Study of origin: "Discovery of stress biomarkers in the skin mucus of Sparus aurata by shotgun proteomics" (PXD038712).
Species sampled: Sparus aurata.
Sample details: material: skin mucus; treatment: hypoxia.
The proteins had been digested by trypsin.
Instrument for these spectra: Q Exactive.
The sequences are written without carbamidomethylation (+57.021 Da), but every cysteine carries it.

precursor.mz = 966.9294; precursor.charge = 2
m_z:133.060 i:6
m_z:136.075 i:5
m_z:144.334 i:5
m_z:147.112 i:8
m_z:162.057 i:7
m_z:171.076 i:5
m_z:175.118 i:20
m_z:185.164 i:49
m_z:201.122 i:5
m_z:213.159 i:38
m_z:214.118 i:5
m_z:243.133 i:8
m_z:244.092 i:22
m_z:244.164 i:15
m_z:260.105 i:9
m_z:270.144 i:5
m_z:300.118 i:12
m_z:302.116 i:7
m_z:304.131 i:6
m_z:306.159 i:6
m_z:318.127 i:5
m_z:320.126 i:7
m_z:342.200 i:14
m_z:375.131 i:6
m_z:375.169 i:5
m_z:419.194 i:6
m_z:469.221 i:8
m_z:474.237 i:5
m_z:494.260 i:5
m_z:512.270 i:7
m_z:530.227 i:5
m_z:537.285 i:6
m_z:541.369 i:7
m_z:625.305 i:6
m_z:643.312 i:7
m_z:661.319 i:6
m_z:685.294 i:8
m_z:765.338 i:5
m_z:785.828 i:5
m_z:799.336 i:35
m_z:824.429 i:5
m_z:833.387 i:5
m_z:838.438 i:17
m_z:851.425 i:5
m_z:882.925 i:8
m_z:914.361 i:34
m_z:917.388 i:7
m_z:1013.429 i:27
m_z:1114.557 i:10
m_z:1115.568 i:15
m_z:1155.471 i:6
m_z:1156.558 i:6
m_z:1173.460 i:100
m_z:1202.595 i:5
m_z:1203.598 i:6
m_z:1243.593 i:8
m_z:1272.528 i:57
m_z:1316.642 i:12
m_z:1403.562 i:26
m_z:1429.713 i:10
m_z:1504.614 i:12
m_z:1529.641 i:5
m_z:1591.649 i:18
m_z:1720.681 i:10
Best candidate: VLESTMVCVDNSEYMR (99%)
Mods: only the fixed ones; Monoisotopic mass: 1931.8427 Da; Mass error: +0.8 ppm; Matched intensity: 68%; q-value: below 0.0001; Source protein: 26S proteasome non-ATPase regulatory subunit 4 (PSMD4, A0A2R2YUM6)
Fragment ions:
ion	m/z
imm(Y)	136.075
y1	175.118
a2	185.164
b2	213.159
internal-LE	243.133
internal-VC	260.105
internal-EST-H2O	300.118
internal-STM-H2O	302.116
y2	306.159
internal-EST	318.127
internal-STM	320.126
b3	342.200
internal-CVD	375.131
internal-STMV	419.194
y3	469.221
b5-H2O	512.270
b6-H2O	643.312
b6	661.319
y5	685.294
y6	799.336
y7	914.361
y15^2+	917.388
y8	1013.429
y9	1173.460
y10	1272.528
y11	1403.562
y12	1504.614
y13	1591.649
y14	1720.681